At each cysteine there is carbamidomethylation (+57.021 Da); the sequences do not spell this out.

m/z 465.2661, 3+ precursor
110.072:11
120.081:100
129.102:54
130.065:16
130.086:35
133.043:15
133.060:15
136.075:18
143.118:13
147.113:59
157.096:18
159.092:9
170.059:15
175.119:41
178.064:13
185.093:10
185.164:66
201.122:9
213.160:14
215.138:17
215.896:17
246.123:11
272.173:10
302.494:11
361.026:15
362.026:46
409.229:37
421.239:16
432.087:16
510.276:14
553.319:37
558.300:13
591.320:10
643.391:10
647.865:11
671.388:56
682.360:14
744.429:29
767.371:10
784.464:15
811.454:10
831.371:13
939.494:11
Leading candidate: VLQ(deam)IEKEGAIHR
Chance of being right: 0.95
Also possible: none
Modifications: deamidation on Q3 | Molecular formula: C61H104N18O19 | Theoretical neutral mass: 1392.7725 Da | Share of listed intensity explained: 24% | Bonds covered: 6 of 11 | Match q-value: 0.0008 | Stretches of unproven order: Q3-I4, E5-K6, G8-H11
Interpreted peaks: H immonium 110.072, y1 175.119, a2 185.164, b2 213.160, b7^2 421.239, y5 553.319, y10^2 591.320, y11^2 647.865, y6 682.360, y8 939.494

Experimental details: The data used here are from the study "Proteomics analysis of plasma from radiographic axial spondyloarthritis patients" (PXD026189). Taxonomy: Homo sapiens. Digestion was done with trypsin. The mass spectrometer was Q Exactive HF.